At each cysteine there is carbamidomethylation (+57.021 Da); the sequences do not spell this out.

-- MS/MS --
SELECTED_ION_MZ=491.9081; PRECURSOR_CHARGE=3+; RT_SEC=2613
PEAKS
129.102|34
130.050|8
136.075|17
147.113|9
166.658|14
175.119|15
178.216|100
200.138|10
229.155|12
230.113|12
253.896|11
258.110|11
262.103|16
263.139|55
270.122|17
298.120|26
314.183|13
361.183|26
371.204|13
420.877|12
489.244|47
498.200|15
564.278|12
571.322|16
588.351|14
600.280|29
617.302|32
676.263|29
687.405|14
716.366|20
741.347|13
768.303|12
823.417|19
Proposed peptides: {"EWEAK[+114.0429]VQQGER": 0.99}
Elemental formula: C62H96N20O22; Theoretical neutral mass: 1472.7008 Da; Matched intensity: 30%; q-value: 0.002; Precursor neutral mass: 1472.702 Da; Residues the ladder does not order: E1-K5, G9-E10
Ion assignments: 175.119 y1+; 298.120 b2-H2O+; 361.183 y3+; 489.244 y4+; 498.200 b4-H2O+; 600.280 y5-NH3+; 617.302 y5+; 716.366 y6+

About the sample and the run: Taxonomy: Homo sapiens. The protease here was trypsin. Tandem mass spectra were obtained on Orbitrap Fusion Lumos by means of HCD fragmentation.